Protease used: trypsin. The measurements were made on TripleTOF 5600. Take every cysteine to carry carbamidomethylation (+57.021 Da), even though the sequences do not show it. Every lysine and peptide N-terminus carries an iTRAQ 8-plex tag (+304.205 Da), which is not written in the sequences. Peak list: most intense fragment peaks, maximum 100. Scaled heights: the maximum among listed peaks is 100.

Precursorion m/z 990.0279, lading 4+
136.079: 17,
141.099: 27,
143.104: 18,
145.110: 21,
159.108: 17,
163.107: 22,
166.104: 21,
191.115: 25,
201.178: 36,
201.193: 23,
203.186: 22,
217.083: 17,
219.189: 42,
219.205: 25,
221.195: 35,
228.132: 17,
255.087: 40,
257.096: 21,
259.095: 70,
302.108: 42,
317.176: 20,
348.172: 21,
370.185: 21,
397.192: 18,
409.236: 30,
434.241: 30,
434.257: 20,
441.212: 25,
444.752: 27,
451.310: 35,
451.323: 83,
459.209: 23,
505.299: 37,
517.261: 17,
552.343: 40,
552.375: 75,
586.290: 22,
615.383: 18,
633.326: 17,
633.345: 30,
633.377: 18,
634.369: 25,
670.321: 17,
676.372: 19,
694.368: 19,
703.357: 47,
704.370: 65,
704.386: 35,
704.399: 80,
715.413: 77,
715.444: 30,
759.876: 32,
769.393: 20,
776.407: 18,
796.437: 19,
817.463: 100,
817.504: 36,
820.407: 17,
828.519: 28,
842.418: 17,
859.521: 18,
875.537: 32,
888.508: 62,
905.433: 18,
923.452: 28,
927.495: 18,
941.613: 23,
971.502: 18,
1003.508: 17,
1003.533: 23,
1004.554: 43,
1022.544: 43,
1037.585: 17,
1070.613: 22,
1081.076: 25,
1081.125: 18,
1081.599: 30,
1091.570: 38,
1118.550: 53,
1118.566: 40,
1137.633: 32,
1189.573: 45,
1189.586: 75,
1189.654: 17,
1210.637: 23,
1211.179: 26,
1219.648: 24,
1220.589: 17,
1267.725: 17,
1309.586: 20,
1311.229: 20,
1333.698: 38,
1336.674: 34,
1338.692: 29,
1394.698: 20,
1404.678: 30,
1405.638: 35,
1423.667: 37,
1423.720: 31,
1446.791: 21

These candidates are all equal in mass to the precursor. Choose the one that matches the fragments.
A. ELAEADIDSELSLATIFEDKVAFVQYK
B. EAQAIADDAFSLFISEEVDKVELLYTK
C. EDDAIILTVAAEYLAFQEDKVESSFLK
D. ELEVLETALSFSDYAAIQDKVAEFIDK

(B)

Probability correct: 99%
Interpreted peaks: 434.257 [b1] | 451.323 [y1] | 459.209 [int. ISEE] | 505.299 [b2] | 552.375 [y2] | 633.345 [b3] | 704.386 [b4] | 817.463 [b5] | 828.519 [y4] | 888.508 [b6] | 941.613 [y5] | 1003.533 [b7] | 1037.585 [y12++] | 1081.125 [y13++] | 1118.566 [b8] | 1189.586 [b9] | 1211.179 [y15++] | 1267.725 [y16++] | 1311.229 [y17++] | 1336.674 [b10] | 1423.720 [b11]